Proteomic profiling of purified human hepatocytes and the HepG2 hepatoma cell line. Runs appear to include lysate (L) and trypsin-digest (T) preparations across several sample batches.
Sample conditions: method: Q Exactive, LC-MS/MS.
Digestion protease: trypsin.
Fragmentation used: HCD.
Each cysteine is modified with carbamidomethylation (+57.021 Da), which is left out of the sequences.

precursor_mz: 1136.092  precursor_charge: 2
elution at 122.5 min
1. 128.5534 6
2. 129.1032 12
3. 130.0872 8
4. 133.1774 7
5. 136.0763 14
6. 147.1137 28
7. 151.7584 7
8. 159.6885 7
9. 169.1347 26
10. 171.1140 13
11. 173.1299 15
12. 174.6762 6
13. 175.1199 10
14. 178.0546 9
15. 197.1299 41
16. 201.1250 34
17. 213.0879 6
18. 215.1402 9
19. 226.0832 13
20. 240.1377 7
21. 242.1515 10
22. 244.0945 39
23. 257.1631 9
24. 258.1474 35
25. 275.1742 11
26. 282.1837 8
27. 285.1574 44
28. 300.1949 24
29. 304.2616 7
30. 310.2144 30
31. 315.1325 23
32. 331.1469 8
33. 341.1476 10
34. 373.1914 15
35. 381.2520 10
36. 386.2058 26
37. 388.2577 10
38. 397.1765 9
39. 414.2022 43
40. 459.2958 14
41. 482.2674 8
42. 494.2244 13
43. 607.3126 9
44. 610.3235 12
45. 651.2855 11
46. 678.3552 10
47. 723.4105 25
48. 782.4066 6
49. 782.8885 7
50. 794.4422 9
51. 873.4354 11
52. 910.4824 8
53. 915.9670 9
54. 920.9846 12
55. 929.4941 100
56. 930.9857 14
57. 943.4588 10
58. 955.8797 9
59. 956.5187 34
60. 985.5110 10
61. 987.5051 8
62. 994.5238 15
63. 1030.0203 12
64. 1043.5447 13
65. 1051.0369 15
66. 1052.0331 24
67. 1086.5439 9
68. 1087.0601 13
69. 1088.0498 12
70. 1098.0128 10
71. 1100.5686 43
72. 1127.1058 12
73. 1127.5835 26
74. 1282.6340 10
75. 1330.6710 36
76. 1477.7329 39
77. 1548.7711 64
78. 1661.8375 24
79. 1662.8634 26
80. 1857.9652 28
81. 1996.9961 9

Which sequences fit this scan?
VANEPVLAFTQ[Deamidated]GSPERDALQK
Confidence: secure, 99%
Alternative assignments: nothing close

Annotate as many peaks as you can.
| m/z | ion |
|---|---|
| 147.1137 | y(1) |
| 275.1742 | y(2) |
| 388.2577 | y(3) |
| 459.2958 | y(4) |
| 956.5187 | y(8) |
| 1043.5447 | y(9) |
| 1100.5686 | y(10) |
| 1330.6710 | y(12) |
| 1477.7329 | y(13) |
| 1548.7711 | y(14) |
| 1661.8375 | y(15) |
| 1857.9652 | y(17) |
| 929.4941 | y(17)(2+) |
| 1051.0369 | y(19)(2+) |
| 1086.5439 | y(20)(2+) |
| 171.1140 | b(2) |
| 285.1574 | b(3) |
| 414.2022 | b(4) |
| 610.3235 | b(6) |
| 723.4105 | b(7) |
| 794.4422 | b(8) |
| 1996.9961 | b(19) |
| 129.1032 | y(1)-H2O |
| 130.0872 | y(1)-NH3 |
| 258.1474 | y(2)-NH3 |
| 920.9846 | y(17)-NH3(2+) |
| 985.5110 | y(18)-NH3(2+) |
| 397.1765 | b(4)-NH3 |
| 494.2244 | b(5)-NH3 |
| 257.1631 | a(3) |
| 386.2058 | a(4) |
| 1127.5835 | precursor-NH3(2+) |
| 169.1347 | internal PV-CO |
| 197.1299 | internal PV |
| 226.0832 | internal NE-H2O |
| 242.1515 | internal LQ |
| 244.0945 | internal NE |
| 310.2144 | internal PVL |
| 315.1325 | internal ANE |
| 341.1476 | internal NEP |
| 381.2520 | internal PVLA |

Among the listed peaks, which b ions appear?
b2, b3, b4, b6, b7, b8 and b19.

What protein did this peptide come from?
Delta-1-pyrroline-5-carboxylate dehydrogenase, mitochondrial (ALDH4A1, P30038), residues 32 to 52.